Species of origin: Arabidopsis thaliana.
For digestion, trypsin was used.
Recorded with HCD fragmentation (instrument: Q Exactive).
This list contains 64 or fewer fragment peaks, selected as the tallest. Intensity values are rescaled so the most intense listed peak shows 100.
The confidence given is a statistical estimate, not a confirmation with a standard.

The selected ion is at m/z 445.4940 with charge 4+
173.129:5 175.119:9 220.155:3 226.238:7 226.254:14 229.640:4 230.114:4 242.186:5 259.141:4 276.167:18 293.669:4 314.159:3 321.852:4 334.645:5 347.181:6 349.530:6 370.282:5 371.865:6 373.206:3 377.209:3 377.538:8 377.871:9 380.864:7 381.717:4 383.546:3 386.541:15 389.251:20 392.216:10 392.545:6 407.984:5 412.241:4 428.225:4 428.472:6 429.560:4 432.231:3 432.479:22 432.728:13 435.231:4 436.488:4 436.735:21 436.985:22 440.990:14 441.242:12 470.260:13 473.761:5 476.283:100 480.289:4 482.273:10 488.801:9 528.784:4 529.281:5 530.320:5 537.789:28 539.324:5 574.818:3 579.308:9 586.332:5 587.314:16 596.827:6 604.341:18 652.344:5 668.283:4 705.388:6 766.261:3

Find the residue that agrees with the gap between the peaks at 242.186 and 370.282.
Here the gap is 128.096, a match for lysine (K) with its residue mass of 128.095.

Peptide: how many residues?
Peptide length = 15 residues.

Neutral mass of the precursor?
1777.947 Da, found by subtracting 1.00728 from the m/z and multiplying the difference by 4.

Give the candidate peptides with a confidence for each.
KLKS[+79.9663]PKPSQTQSLTR (confidence 0.95)

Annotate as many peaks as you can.
175.119 y1; 220.155 b4-H3PO4²⁺; 229.640 y4-H2O²⁺; 230.114 int(QT); 242.186 b2; 259.141 y2-NH3; 276.167 y2; 293.669 y5-H2O²⁺; 370.282 b3; 373.206 b6-NH3²⁺; 381.717 b6²⁺; 389.251 y3; 392.545 b10³⁺; 435.231 b11³⁺; 440.990 precursor-H2O⁴⁺; 441.242 precursor-NH3⁴⁺; 473.761 b8²⁺; 476.283 y4; 488.801 b9-H3PO4²⁺; 528.784 b9-H2O²⁺; 529.281 b9-NH3²⁺; 537.789 b9²⁺; 539.324 b10-H3PO4²⁺; 579.308 b10-H2O²⁺; 586.332 y5-H2O; 587.314 y5-NH3; 604.341 y5; 652.344 b11²⁺; 705.388 y6

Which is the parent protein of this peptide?
F5O11.10 (Q9LNA8), residues 279 to 293; the same sequence is also encoded elsewhere (other genes: 3).

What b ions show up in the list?
b2, b3, b6, b8, b9, b10 and b11.

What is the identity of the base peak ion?
For m/z 476.283, the assignment is y4: the last 4 residues (SLTR), charge 1+.

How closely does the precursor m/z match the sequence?
Against the calculated m/z of 445.4936, the error is +1.0 ppm.